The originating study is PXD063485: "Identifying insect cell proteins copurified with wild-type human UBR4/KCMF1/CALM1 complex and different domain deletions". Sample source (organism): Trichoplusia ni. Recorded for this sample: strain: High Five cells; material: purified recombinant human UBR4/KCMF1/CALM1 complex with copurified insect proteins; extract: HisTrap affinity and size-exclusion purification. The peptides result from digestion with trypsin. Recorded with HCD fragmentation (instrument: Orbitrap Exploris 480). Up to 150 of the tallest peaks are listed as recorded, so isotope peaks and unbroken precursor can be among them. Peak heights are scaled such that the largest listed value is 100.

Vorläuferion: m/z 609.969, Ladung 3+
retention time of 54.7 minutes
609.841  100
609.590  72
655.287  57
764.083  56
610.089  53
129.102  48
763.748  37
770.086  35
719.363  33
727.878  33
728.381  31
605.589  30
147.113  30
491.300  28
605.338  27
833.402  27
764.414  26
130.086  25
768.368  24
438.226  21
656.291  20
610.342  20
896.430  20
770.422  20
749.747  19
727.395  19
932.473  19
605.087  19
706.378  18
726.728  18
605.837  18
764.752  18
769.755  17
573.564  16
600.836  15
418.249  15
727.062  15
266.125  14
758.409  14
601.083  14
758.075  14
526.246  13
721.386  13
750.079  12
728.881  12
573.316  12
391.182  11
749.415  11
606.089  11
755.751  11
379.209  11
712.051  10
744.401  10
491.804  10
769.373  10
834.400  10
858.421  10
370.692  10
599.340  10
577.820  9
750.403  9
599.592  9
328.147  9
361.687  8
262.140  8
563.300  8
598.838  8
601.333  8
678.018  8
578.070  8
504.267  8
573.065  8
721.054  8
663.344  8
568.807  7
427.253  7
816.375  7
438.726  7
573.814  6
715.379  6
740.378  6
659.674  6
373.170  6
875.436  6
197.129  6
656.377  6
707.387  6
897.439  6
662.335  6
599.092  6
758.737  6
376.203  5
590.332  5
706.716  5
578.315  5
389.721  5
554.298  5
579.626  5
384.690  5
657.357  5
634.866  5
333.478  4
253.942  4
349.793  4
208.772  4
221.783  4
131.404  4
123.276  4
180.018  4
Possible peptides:
  (+57.02)-AHIM(+15.99)EIQVNGGTIEDK | 55%
  AH(+57.02)IM(+15.99)EIQVNGGTIEDK | 15%
  none of these | 30%
The peaks do not settle the modification site.
Fragment ions for the first candidate: y1-H2O at 129.102; y1-NH3 at 130.086; y1 at 147.113; y2 at 262.140; b2 at 266.125; b5(2+) at 328.147; y3-H2O at 373.170; b3 at 379.209; b6(2+) at 384.690; y3 at 391.182; y4 at 504.267; b4 at 526.246; b5 at 655.287; b5 13C at 656.291; y6 at 662.335; y7 at 719.363; a6 at 740.378; b6 at 768.368; b6 13C at 769.373; y8-NH3 at 816.375; y8 at 833.402; y8 13C at 834.400; b7 at 896.430; b7 13C at 897.439; y9 at 932.473